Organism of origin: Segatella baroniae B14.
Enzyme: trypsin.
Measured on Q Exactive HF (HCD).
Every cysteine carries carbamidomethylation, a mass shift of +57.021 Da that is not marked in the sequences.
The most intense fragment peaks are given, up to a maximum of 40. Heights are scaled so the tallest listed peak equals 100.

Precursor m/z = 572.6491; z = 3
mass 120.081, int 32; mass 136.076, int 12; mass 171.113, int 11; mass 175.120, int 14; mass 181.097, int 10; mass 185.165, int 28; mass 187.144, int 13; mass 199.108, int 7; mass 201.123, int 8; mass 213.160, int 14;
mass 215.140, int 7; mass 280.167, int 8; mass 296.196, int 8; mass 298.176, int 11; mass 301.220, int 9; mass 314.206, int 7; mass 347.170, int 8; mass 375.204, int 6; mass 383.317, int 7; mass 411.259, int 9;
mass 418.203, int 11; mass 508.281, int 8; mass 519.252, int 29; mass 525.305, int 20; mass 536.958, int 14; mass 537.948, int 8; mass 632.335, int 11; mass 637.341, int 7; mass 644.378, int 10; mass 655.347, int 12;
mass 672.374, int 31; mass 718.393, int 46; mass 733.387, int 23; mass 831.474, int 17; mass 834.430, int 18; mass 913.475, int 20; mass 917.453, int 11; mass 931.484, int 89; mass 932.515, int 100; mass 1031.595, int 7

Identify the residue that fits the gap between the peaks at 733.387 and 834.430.
The peaks are 101.043 apart, matching threonine (T) with residue mass 101.048.

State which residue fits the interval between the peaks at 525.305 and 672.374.
The step is 147.069; phenylalanine (F) has residue mass 147.068 and matches it.

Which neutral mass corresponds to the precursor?
Using (m/z − 1.00728) × 3, the mass is 1714.925 Da.

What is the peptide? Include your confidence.
PTVINFIPTTLTAGDR
Confidence in the match: firm, 99%

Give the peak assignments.
ion	m/z
imm(F)	120.08
a2	171.11
y1	175.12
b2-H2O	181.10
internal VI-CO	185.17
internal TL-CO	187.14
b2	199.11
internal TV	201.12
internal VI	213.16
internal TL	215.14
b3-H2O	280.17
internal TVI-H2O	296.20
b3	298.18
internal TVI	314.21
y3	347.17
internal INF	375.20
b4	411.26
y4	418.20
b5-NH3	508.28
y5	519.25
b5	525.31
y6	632.34
a6	644.38
b6-NH3	655.35
b6	672.37
y7	733.39
y8	834.43
y9-H2O	913.48
y9	931.48

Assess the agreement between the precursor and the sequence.
We calculate m/z 572.6491, so the error is 0.0 ppm.

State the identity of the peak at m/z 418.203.
m/z 418.203 is labelled y4, which refers to the last 4 residues (AGDR), charge 1+.

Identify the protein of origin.
Putative polygalacturonase (PBR_0366, D8DY17), residues 377 to 392.